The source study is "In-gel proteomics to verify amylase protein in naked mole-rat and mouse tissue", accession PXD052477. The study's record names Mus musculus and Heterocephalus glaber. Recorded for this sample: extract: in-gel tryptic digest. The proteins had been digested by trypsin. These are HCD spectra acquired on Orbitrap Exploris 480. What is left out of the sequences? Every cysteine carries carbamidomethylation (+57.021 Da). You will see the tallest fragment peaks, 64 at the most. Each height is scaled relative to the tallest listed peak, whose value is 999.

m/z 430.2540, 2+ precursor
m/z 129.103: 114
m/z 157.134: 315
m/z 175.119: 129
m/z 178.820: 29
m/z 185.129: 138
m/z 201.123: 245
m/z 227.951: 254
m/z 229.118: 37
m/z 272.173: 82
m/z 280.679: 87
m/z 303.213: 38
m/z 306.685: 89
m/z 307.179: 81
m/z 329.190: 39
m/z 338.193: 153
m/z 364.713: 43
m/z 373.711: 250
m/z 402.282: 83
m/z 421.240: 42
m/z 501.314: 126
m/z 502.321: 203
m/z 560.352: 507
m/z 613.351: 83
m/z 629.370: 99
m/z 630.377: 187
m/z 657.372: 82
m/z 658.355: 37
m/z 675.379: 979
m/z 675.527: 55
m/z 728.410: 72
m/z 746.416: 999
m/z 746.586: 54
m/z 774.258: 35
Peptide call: IADGTVKR 99%
Modified residues: none | Formula: C36H66N12O12 | Calculated mass: 858.4923 Da | Mass error: +1.3 ppm | Intensity explained: 72% | Backbone bonds with an ion: 6 of 7 | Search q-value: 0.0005 | Neutral mass: 858.493 Da | Order taken from the database: G4-T5
Peak annotations:
  157.13 a2
  175.12 y1
  185.13 b2
  201.12 internal TV
  280.68 y5(2+)
  303.21 y2
  329.19 y6-H2O(2+)
  338.19 y6(2+)
  373.71 y7(2+)
  402.28 y3
  560.35 y5
  657.37 y6-H2O
  658.36 y6-NH3
  675.38 y6
  728.41 y7-H2O
  746.42 y7